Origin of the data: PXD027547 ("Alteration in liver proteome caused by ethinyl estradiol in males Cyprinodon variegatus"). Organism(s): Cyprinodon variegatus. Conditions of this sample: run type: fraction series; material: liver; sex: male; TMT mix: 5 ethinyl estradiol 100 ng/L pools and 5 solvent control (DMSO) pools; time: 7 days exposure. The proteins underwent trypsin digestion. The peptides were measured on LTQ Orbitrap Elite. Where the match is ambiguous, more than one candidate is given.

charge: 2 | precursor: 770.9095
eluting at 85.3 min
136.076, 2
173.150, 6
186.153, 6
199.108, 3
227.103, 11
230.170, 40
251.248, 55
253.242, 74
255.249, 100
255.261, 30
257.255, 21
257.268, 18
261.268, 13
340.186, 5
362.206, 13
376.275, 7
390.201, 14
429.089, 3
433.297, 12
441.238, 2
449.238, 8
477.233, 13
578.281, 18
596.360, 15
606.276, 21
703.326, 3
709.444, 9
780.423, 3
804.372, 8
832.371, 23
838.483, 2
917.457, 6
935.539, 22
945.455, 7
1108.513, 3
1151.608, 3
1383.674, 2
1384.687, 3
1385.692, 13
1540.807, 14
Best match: (+229.16)-C(+57.02)SEPEIYGK(+229.16) [99%]
Explained intensity: 42%
Bond coverage: 8 of 8
Protein match: trypsin (A0A3Q2EB49)
Organism: Cyprinodon variegatus
Residues whose order the peaks leave open: none
Labelled peaks:
tag ion 230.170
b5 832.371
y6 935.539
b3 606.276
a3 578.281
y3 596.360
b1 390.201
precursor 1540.807
a1 362.206
b2 477.233
y2 433.297
y4 709.444
a5 804.372
a2 449.238
b6 945.455
y1 376.275
a6 917.457
int(PEI) 340.186
b7 1108.513
y8 1151.608
b4 703.326
y5 838.483
imm(Y) 136.076